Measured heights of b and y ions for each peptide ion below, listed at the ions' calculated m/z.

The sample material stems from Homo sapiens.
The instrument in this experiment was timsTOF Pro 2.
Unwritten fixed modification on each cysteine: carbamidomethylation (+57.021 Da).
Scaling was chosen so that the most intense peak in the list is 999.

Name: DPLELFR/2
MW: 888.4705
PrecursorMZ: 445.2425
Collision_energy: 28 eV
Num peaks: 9
213.087 112 b2
322.187 84 y2
326.171 108 b3
435.271 403 y3
455.214 51 b4
564.314 398 y4
568.298 63 b5
677.398 999 y5
774.451 57 y6

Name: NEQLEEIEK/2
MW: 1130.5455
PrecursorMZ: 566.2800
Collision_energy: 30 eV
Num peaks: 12
244.093 74 b2
276.155 548 y2
372.151 503 b3
389.239 318 y3
485.235 437 b4
518.282 422 y4
614.278 584 b5
647.325 999 y5
760.409 932 y6
888.467 977 y7
985.447 200 b8
1017.510 562 y8

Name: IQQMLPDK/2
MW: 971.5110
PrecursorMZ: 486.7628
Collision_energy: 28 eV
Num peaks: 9
242.150 165 b2
262.140 178 y2
359.193 999 y3
472.277 490 y4
603.317 380 y5
614.333 282 b5
731.376 600 y6
826.413 80 b7
859.434 711 y7

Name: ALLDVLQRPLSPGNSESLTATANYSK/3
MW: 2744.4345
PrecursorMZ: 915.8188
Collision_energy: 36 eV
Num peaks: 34
397.208 349 y3
413.239 555 b4
484.756 468 y9^2+
511.251 349 y4
512.308 896 b5
603.864 674 b11^2+
625.392 468 b6
652.390 999 b12^2+
683.336 79 y6
737.922 412 b14^2+
753.451 293 b7
754.373 476 y7
770.368 555 y15^2+
813.884 174 y16^2+
845.960 293 b16^2+
855.421 587 y8
889.476 341 b17^2+
909.552 198 b8
918.952 214 y18^2+
946.018 476 b18^2+
968.505 214 y9
996.542 198 b19^2+
997.003 285 y19^2+
1032.060 460 b20^2+
1055.537 357 y10
1061.032 357 y20^2+
1082.584 333 b21^2+
1117.574 214 y21^2+
1118.103 523 b22^2+
1119.688 539 b10
1206.720 230 b11
1224.622 79 y23^2+
1281.164 579 y24^2+
1474.838 476 b14

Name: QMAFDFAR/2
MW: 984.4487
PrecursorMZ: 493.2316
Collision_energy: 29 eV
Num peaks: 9
246.156 62 y2
260.106 55 b2
331.143 139 b3
393.224 201 y3
508.251 871 y4
655.320 567 y5
726.357 999 y6
811.344 26 b7
857.397 168 y7

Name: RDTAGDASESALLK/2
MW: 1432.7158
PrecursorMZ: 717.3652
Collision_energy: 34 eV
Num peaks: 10
260.197 304 y2
373.281 927 y3
444.318 753 y4
616.269 869 b6
687.306 637 b7
818.462 622 y8
903.380 188 b9
1061.449 854 b11
1174.533 999 b12
1287.618 637 b13

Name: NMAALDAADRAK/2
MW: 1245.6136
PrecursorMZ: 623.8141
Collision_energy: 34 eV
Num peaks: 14
246.091 243 b2
317.128 651 b3
374.251 302 y3
388.165 257 b4
489.278 60 y4
560.315 408 y5
616.276 270 b6
631.352 197 y6
746.379 999 y7
859.463 225 y8
930.500 325 y9
1001.537 500 y10
1029.478 128 b10
1100.515 270 b11

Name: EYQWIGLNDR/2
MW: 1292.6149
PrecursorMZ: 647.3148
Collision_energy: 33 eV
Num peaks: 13
290.146 49 y2
293.113 40 b2
404.189 90 y3
421.172 170 b3
517.273 196 y4
574.294 999 y5
607.251 327 b4
687.378 470 y6
720.335 63 b5
777.357 30 b6
873.458 342 y7
890.441 50 b7
1001.516 64 y8

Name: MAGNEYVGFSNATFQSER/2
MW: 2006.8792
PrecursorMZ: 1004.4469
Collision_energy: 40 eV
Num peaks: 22
304.162 680 y2
374.149 439 b4
391.194 999 y3
503.192 549 b5
519.252 516 y4
666.255 263 b6
666.321 724 y5
765.324 845 b7
767.368 768 y6
822.345 571 b8
838.405 779 y7
952.448 483 y8
969.413 604 b9
1039.480 834 y9
1056.446 582 b10
1170.488 549 b11
1186.549 889 y10
1241.526 274 b12
1243.570 768 y11
1342.573 714 b13
1342.639 516 y12
1505.702 538 y13

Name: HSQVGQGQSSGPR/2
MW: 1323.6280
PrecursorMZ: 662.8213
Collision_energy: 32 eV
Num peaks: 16
225.098 267 b2
329.193 413 y3
353.157 758 b3
452.225 801 b4
503.257 310 y5
509.247 319 b5
631.316 844 y6
637.305 86 b6
688.337 491 y7
816.396 448 y8
822.385 491 b8
873.417 999 y9
972.486 379 y10
1053.471 388 b11
1100.544 431 y11
1187.576 379 y12

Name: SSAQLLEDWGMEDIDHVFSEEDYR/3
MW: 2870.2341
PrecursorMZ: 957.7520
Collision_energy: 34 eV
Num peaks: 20
338.182 262 y2
356.151 271 y5^2+
374.167 601 b4
487.251 398 b5
600.335 291 b6
729.378 291 b7
827.355 882 y13^2+
844.405 262 b8
921.386 669 y15^2+
1014.426 999 y16^2+
1030.484 233 b9
1037.465 223 b18^2+
1044.463 398 y8
1071.939 514 y17^2+
1087.505 204 b10
1136.460 475 y18^2+
1181.522 466 y9
1193.002 815 y19^2+
1249.544 427 y20^2+
1313.574 213 y21^2+

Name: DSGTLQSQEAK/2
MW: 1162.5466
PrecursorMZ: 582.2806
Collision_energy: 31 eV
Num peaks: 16
260.088 221 b3
347.193 80 y3
361.135 216 b4
474.219 157 b5
475.251 226 y4
562.283 683 y5
602.278 131 b6
689.310 67 b7
690.342 953 y6
803.426 999 y7
817.369 116 b8
904.473 187 y8
946.411 85 b9
961.495 290 y9
1017.448 74 b10
1048.527 54 y10

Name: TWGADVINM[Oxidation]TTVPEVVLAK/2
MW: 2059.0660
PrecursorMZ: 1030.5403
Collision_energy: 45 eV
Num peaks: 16
331.234 284 y3
531.220 343 b5
630.288 999 b6
743.372 460 b7
755.466 930 y7
854.535 245 y8
857.415 392 b8
955.582 783 y9
1004.451 578 b9
1056.630 411 y10
1105.498 137 b10
1203.665 500 y11
1206.546 264 b11
1305.614 529 b12
1317.708 108 y12
1529.861 274 y14